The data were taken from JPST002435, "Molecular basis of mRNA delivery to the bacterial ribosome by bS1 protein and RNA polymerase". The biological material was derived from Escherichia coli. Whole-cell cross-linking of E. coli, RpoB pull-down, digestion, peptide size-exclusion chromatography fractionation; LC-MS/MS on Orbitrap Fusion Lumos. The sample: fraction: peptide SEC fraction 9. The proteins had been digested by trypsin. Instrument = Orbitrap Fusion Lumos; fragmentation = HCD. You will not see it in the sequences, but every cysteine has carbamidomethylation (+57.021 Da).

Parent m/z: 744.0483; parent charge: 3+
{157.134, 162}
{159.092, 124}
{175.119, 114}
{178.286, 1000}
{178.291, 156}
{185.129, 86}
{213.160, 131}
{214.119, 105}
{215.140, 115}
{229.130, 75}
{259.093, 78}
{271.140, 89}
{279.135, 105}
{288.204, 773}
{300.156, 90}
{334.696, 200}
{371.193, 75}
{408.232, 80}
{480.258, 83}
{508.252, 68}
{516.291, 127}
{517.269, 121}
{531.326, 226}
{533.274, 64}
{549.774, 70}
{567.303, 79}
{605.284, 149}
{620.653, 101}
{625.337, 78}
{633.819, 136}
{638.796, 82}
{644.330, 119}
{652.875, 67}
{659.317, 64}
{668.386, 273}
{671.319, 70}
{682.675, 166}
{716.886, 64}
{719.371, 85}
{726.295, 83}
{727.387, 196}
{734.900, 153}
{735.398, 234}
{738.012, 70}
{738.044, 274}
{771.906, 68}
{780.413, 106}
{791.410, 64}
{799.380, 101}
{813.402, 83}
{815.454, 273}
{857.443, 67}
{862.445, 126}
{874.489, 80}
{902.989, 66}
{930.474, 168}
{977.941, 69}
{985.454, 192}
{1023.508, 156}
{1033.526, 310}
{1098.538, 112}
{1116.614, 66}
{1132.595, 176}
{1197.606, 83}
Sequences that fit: {"AIDAHYQWLVSMFHSVVAR": 0.99}
Calculated monoisotopic mass: 2229.1153 Da; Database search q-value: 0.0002; Protein match: Diguanylate cyclase DgcZ (dgcZ, P31129); Stretches of unproven order: A1-I2, S11-M12, S15-A18
Peak identities: 175.119 y1+, 531.326 y5+, 668.386 y6+, 334.696 y6++, 815.454 y7+, 408.232 y7++, 1033.526 y9+, 517.269 y9++, 1132.595 y10+, 780.413 y13++, 930.474 y15++, 644.330 y16+++, 1023.508 y17++, 682.675 y17+++, 185.129 b2+, 300.156 b3+, 371.193 b4+, 508.252 b5+, 671.319 b6+, 799.380 b7+, 985.454 b8+, 1098.538 b9+, 549.774 b9++, 1197.606 b10+, 229.130 y2-NH3+, 771.906 y13-NH3++, 633.819 b11-H2O++, 157.134 a2+, 480.258 a5+, 738.044 parent-H2O+++, 213.160 internal LV, 159.092 Imm-W